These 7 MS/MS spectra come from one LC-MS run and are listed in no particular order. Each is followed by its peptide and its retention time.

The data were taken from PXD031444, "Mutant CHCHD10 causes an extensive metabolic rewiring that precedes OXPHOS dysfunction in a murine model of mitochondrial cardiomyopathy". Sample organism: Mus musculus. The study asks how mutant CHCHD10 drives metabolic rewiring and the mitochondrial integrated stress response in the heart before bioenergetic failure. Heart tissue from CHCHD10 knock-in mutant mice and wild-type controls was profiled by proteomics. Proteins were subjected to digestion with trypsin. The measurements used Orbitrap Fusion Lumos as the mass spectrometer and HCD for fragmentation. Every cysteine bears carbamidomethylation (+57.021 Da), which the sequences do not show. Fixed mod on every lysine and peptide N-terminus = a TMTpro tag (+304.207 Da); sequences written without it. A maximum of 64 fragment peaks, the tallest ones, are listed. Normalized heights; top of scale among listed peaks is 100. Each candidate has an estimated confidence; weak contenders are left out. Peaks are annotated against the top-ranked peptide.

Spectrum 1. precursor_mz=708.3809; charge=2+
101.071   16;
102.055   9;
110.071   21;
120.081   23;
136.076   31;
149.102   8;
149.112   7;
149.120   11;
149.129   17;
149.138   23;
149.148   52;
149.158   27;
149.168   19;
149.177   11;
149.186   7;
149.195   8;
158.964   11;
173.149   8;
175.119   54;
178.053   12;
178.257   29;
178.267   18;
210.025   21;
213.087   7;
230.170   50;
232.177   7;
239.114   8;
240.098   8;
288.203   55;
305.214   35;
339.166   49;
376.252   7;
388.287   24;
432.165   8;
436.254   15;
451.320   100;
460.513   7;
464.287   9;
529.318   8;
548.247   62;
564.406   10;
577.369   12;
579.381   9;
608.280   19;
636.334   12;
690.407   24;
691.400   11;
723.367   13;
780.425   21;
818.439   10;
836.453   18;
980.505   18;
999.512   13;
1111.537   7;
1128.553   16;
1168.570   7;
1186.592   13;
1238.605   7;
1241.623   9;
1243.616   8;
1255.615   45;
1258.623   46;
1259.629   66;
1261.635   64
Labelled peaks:
* 288.203 = y2
* 175.119 = y1
* 305.214 = whole tag
* 136.076 = imm(Y)
* 780.425 = y6
* 980.505 = y8
* 836.453 = b5
* 1128.553 = b7
* 436.254 = b1
* 999.512 = b6
* 723.367 = b4
* 636.334 = b3
* 818.439 = b5-H2O
* 102.055 = imm(E)
Rank 1: MAESLYEIR
Conf.: 99%
RT (min): 59.5

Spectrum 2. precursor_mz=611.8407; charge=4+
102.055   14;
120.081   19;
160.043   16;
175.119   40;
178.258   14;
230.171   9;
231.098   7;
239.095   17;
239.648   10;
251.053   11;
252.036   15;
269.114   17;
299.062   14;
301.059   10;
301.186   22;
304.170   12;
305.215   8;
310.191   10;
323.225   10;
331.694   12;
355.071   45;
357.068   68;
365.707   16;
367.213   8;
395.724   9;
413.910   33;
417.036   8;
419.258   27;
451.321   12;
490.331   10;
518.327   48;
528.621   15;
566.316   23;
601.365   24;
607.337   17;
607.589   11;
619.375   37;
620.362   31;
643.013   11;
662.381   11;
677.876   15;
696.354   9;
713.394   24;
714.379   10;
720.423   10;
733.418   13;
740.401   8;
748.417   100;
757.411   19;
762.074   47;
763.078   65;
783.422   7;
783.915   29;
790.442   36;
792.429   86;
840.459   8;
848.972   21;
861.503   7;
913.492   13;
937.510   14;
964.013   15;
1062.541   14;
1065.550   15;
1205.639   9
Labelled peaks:
* 748.417 = b5
* 792.429 = y11++
* 518.327 = b3
* 175.119 = y1
* 619.375 = b4
* 413.910 = y7+++
* 620.362 = y7++
* 783.915 = y11-NH3++
* 419.258 = b2
* 601.365 = b4-H2O
* 713.394 = y9++
* 566.316 = y12+++
* 848.972 = y12++
* 120.081 = imm(F)
* 757.411 = b16+++
* 607.337 = y4
* 964.013 = y14++
* 528.621 = y11+++
* 677.876 = y8++
* 102.055 = imm(E)
* 913.492 = y13++
* 304.170 = y4++
* 607.589 = precursor-NH3++++
* 643.013 = y14+++
* 490.331 = a3
* 239.648 = y3++
* 720.423 = a5
* 1205.639 = b10
* 840.459 = y12-NH3++
* 305.215 = whole tag
* 740.401 = y10-NH3++
* 783.422 = y11-H2O++
* 861.503 = b6
* 231.098 = internal TE
Rank 1: GGVTEISAADKAEEFRR
Conf.: 99%
RT (min): 46.3

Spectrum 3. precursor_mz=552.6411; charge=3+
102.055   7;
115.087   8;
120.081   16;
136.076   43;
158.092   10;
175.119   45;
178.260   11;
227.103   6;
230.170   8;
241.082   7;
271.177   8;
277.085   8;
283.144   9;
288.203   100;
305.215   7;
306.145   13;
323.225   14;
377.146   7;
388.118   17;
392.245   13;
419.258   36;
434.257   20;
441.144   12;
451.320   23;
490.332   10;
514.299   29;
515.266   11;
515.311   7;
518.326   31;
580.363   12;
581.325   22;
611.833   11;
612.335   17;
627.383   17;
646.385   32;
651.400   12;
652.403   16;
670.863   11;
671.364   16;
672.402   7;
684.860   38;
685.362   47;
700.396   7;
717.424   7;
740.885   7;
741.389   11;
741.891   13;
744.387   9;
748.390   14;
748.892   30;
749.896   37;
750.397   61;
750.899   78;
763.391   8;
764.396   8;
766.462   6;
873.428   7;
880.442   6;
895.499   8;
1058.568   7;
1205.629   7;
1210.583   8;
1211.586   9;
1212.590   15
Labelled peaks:
* 288.203 = y2
* 685.362 = b8++ isotope
* 175.119 = y1
* 136.076 = imm(Y)
* 684.860 = b8++
* 514.299 = y4
* 581.325 = b2
* 434.257 = b1
* 627.383 = y5
* 120.081 = imm(F)
* 392.245 = y6++
* 611.833 = y9++
* 515.266 = b5++
* 158.092 = y1-NH3
* 744.387 = b3
* 271.177 = y2-NH3
* 895.499 = y7-NH3
* 305.215 = whole tag
* 1205.629 = y9-NH3
* 1058.568 = y8-NH3
* 102.055 = imm(E)
* 873.428 = b4
* 766.462 = y6-NH3
Rank 1: EFYERLPELR
Conf.: 99%
RT (min): 59.6

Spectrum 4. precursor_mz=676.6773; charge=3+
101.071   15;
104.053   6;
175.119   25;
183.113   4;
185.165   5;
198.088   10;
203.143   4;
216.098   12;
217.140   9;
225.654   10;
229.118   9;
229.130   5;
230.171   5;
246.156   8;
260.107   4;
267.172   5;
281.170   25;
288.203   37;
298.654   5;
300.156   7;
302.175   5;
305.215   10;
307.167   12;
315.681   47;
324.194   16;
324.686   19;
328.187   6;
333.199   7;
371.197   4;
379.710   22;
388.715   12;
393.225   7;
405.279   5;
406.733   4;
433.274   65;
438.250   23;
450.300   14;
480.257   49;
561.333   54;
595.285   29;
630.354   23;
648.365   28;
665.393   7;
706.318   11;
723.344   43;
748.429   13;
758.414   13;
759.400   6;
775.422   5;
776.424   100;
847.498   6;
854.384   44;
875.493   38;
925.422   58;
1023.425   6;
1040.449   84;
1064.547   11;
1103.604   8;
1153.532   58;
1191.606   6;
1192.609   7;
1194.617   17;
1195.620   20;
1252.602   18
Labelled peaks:
* 776.424 = b4
* 1040.449 = y9
* 433.274 = b1
* 925.422 = y8
* 1153.532 = y10
* 561.333 = b2
* 480.257 = y4
* 854.384 = y7
* 723.344 = y6
* 875.493 = b5
* 595.285 = y5
* 648.365 = b3
* 175.119 = y1
* 630.354 = b3-H2O
* 1252.602 = y11
* 101.071 = imm(Q)
* 758.414 = b4-H2O
* 748.429 = a4
* 216.098 = internal QS
* 706.318 = y6-NH3
* 305.215 = whole tag
* 198.088 = internal QS-H2O
* 229.118 = internal LD
* 1103.604 = b7
* 246.156 = y2
* 300.156 = internal LDA
* 393.225 = y3
* 1023.425 = y9-NH3
* 328.187 = internal VLD
* 847.498 = a5
* 759.400 = b4-NH3
* 104.053 = imm(M)
* 405.279 = a1
* 229.130 = y2-NH3
* 260.107 = internal MQ
Rank 1: QQSQVLDAMQDSFAR
Conf.: 99%
RT (min): 65.8

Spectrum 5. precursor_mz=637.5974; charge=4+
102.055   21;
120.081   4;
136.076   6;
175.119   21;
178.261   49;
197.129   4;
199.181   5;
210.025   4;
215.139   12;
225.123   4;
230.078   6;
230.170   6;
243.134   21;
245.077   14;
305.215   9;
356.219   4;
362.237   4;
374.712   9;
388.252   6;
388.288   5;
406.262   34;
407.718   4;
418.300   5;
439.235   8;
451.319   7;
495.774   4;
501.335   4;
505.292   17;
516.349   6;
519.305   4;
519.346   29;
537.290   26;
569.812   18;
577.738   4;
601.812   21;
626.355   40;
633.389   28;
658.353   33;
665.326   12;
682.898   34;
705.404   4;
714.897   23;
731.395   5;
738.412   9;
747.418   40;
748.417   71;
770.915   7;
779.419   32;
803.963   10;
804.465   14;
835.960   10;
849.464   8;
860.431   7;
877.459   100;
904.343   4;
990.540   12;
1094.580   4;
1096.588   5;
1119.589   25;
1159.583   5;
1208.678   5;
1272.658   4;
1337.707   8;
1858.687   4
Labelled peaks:
* 877.459 = b5
* 748.417 = b4
* 626.355 = y8-CH4SO++
* 747.418 = y10-CH4SO++
* 406.262 = b1
* 682.898 = y9-CH4SO++
* 658.353 = y8++
* 779.419 = y10++
* 519.346 = b2
* 633.389 = b3
* 537.290 = y6++
* 1119.589 = b7
* 714.897 = y9++
* 175.119 = y1
* 102.055 = imm(E)
* 243.134 = internal EL
* 601.812 = y7++
* 569.812 = y7-CH4SO++
* 505.292 = y6-CH4SO++
* 804.465 = y11-CH4SO++ isotope
* 245.077 = internal DE
* 990.540 = b6
* 215.139 = internal EL-CO
* 803.963 = y11-CH4SO++
* 835.960 = y11++
* 305.215 = whole tag
* 849.464 = a5
* 439.235 = y8+++
* 860.431 = b5-NH3
* 230.078 = internal ND
* 731.395 = b4-NH3
* 225.123 = internal EL-H2O
* 120.081 = imm(F)
* 501.335 = b2-H2O
* 356.219 = internal LEI
Rank 1: TLNDELEIIEGM[Oxidation]KFDR
Conf.: 99%
RT (min): 84.2

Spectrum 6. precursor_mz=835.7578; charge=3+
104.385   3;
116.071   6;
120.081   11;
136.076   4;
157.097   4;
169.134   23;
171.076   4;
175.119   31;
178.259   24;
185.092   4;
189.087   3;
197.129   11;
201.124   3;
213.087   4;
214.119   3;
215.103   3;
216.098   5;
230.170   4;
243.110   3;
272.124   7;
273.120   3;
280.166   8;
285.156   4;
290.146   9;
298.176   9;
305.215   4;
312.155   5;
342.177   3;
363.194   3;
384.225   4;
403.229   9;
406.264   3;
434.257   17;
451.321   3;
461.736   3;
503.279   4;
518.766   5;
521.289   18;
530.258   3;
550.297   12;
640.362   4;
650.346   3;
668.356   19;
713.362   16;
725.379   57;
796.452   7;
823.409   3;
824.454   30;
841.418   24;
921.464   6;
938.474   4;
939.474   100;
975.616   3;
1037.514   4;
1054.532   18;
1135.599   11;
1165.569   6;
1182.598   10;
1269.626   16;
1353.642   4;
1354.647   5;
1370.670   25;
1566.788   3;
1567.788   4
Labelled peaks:
* 939.474 = b6
* 725.379 = b4
* 175.119 = y1
* 824.454 = b5
* 1370.670 = y11
* 841.418 = y6
* 169.134 = internal PV-CO
* 668.356 = b3
* 1054.532 = y8
* 521.289 = b2
* 434.257 = b1
* 1269.626 = y10
* 713.362 = y5
* 550.297 = y4
* 197.129 = internal PV
* 120.081 = imm(F)
* 1135.599 = b8
* 1182.598 = y9
* 403.229 = y3
* 290.146 = y2
* 298.176 = internal PVT
* 280.166 = internal PVT-H2O
* 796.452 = a5
* 272.124 = internal GVD
* 921.464 = b6-H2O
* 1165.569 = y9-NH3
* 216.098 = internal SQ
* 1354.647 = y11-NH3 isotope
* 518.766 = y8-H2O++
* 312.155 = internal VDP
* 213.087 = internal DP
* 503.279 = b2-H2O
* 157.097 = internal GV
* 171.076 = internal TS-H2O
* 185.092 = internal DP-CO
* 1567.788 = y13 isotope
* 640.362 = a3
* 305.215 = whole tag
* 1353.642 = y11-NH3
* 136.076 = imm(Y)
* 1037.514 = y8-NH3
* 243.110 = internal QN
* 650.346 = b3-H2O
* 215.103 = internal VD
* 201.124 = internal VT
* 342.177 = internal QNV
* 823.409 = y6-H2O
* 214.119 = internal NV
* 406.264 = a1
* 273.120 = y2-NH3
* 189.087 = internal TS
* 1566.788 = y13
Rank 1: ESFGVDPVTSQNVQYFLDR
Conf.: 99%
RT (min): 88.1

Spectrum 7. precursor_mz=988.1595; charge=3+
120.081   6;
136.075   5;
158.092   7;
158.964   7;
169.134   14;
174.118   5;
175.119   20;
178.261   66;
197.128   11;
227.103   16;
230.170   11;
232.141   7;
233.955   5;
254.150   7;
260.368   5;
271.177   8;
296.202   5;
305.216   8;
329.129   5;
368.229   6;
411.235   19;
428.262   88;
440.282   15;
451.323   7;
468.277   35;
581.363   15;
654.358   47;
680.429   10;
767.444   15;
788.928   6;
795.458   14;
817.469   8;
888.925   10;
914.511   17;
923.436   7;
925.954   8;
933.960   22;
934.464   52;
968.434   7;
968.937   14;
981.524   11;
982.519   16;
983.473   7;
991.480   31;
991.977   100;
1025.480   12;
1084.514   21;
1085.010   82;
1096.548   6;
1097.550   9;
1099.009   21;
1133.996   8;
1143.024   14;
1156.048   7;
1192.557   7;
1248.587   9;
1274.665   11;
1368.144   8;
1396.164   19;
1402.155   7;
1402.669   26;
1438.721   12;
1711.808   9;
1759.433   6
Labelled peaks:
* 428.262 = y4
* 654.358 = y6
* 468.277 = b1
* 991.480 = y17++
* 933.960 = y16++
* 1084.514 = y19++
* 175.119 = y1
* 411.235 = y4-NH3
* 914.511 = y8
* 440.282 = a1
* 767.444 = y7
* 581.363 = b2
* 795.458 = b4
* 968.937 = b14++ isotope
* 981.524 = b6
* 1274.665 = y11
* 680.429 = b3
* 305.216 = whole tag
* 158.092 = y1-NH3
* 254.150 = internal PVG
* 232.141 = y2
* 968.434 = b14++
* 120.081 = imm(F)
* 1096.548 = b7
* 136.075 = imm(Y)
Rank 1: YIVDADDRSGEYSCIFLPEPVGR
Conf.: 99%
RT (min): 79.7